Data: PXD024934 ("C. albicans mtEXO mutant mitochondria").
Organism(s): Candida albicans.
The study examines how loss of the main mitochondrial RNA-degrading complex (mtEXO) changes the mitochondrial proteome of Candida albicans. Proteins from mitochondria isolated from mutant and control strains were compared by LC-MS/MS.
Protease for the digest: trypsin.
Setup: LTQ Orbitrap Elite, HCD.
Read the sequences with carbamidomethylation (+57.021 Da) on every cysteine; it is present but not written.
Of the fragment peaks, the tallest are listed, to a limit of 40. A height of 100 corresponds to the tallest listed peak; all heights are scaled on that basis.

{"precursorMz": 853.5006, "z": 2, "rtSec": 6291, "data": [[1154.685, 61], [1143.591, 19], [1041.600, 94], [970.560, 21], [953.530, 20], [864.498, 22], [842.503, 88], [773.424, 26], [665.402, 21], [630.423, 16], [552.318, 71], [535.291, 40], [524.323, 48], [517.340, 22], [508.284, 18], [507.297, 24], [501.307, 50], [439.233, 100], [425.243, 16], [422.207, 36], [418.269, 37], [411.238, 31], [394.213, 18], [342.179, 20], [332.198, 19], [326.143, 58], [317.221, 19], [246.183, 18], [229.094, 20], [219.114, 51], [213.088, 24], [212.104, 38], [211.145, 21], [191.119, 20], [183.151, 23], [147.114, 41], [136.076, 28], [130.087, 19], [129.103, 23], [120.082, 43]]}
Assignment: LPNNLIAQPDIVTAVK - secure, 99%
Chemical formula: C77H132N20O23
Calculated mass: 1704.9774 Da
Protein match: Glycerol-3-phosphate dehydrogenase [NAD(+)] (GPD1, Q59XU9)
Explained peaks: 129.103 y1-18, 130.087 y1-17, 147.114 y1, 183.151 a2, 211.145 b2, 212.104 internal-PN, 213.088 internal-PD, 229.094 internal-NN, 246.183 y2, 317.221 y3, 342.179 internal-NNL, 411.238 a4, 418.269 y4, 422.207 b4-17, 425.243 internal-PDIV, 439.233 b4, 517.340 y5, 524.323 a5, 535.291 b5-17, 552.318 b5, 630.423 y6, 665.402 b6, 842.503 y8, 864.498 b8, 953.530 y9-17, 970.560 y9, 1041.600 y10, 1154.685 y11